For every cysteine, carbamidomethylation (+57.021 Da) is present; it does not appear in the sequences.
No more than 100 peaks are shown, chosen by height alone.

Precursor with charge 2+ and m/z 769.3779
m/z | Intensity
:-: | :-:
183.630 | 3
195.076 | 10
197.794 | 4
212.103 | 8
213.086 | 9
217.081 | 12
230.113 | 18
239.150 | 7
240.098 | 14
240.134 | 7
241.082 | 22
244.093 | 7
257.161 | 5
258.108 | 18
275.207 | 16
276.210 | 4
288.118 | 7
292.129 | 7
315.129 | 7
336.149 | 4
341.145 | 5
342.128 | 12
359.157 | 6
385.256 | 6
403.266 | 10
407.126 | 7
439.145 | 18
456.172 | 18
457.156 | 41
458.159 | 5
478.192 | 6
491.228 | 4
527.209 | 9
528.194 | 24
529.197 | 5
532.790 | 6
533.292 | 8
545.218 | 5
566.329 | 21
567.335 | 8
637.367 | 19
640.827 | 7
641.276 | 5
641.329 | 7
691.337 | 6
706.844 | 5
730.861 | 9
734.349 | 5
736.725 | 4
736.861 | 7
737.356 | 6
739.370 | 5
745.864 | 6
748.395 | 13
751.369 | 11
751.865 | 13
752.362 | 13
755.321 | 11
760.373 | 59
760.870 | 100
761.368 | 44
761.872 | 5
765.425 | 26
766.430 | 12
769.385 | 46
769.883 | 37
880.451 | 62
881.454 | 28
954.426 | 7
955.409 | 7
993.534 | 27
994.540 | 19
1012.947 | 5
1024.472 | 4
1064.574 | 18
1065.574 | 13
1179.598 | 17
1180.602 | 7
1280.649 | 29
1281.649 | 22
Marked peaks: 275.207 is y2 +KK; 403.266 is y3 +Q; 566.329 is y4 +Y; 637.367 is y5 +A; 765.425 is y6 +Q; 880.451 is y7 +D; 993.534 is y8 +I; 1064.574 is y9 +A; 532.790 is y9^2; 1179.598 is y10 +D; 1280.649 is y11 +T; 640.827 is y11^2; 258.108 is b2 +QE; 359.157 is b3 +T; 545.218 is b5 +DA; 385.256 is y3-18; 748.395 is y6-17; 240.098 is b2-18; 241.082 is b2-17; 341.145 is b3-18; 342.128 is b3-17; 456.172 is b4-18; 457.156 is b4-17; 527.209 is b5-18; 528.194 is b5-17; 641.276 is b6-17; 755.321 is b7-18; 230.113 is a2; 760.373 is prec-18^2; 760.870 is prec-17^2; 217.081 is int TD; 244.093 is int DQ; 257.161 is int QK; 288.118 is int TDA; 292.129 is int YQ; 315.129 is int DQA; 478.192 is int DQAY; 491.228 is int QAYQ; 276.210 is y2 isotope; 458.159 is b4-17 isotope; 529.197 is b5-17 isotope; 567.335 is y4 isotope; 641.329 is y11^2 isotope; 761.368 is prec-17^2 isotope; 761.872 is prec-17^2 2nd isotope; 766.430 is y6 isotope; 881.454 is y7 isotope; 994.540 is y8 isotope; 1065.574 is y9 isotope; 1180.602 is y10 isotope; 1281.649 is y11 isotope
Assignment: QETDAIDQAYQKK 99%
Modifications: none | Theoretical neutral mass: 1536.7420 Da | Precursor error: -0.5 ppm | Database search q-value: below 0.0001 | Protein match: Vacuolar ATP synthase subunit e-like protein (CTHT_0012830, G0S198) | Protein's organism: Chaetomium thermophilum | Measured neutral mass: 1536.741 Da | Residues whose order the peaks leave open: Q1-E2

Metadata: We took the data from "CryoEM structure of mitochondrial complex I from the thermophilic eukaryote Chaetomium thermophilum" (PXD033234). Organism(s): Thermochaetoides thermophila. Sample conditions: material: purified mitochondrial complex I. Digestion enzyme: trypsin. Acquired on Orbitrap Fusion Lumos with HCD.